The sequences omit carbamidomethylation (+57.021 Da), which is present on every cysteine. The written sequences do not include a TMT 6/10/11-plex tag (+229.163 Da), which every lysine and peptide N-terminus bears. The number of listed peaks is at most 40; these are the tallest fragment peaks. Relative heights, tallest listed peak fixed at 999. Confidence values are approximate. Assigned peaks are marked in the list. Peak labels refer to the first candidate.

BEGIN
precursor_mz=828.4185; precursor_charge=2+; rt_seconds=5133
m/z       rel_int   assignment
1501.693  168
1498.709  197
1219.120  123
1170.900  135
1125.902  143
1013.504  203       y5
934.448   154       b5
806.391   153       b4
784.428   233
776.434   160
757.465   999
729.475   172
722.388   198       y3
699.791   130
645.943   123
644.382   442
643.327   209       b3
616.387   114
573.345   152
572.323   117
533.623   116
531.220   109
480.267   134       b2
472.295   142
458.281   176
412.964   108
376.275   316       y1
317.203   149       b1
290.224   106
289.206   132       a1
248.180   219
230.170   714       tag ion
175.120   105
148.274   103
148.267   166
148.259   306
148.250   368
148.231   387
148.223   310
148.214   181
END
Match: SYYYQCWK
Probability: 99%
Lower-ranked matches: none
Mods: only the fixed ones
Calculated mass: 1654.8219 Da
Mass error: +0.3 ppm
Matched intensity: 27%
Cleavages seen: 6 of 7
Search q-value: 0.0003
Residues whose order the peaks leave open: C6-W7

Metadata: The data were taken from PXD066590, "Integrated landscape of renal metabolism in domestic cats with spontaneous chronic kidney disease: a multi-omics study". Sampled organism(s): Felis catus. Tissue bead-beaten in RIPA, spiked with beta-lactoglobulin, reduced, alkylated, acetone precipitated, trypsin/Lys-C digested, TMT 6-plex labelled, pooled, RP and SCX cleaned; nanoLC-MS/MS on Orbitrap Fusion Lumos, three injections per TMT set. Recorded for this sample: material: kidney medulla. The digestion used trypsin. Instrument | Orbitrap Fusion Lumos.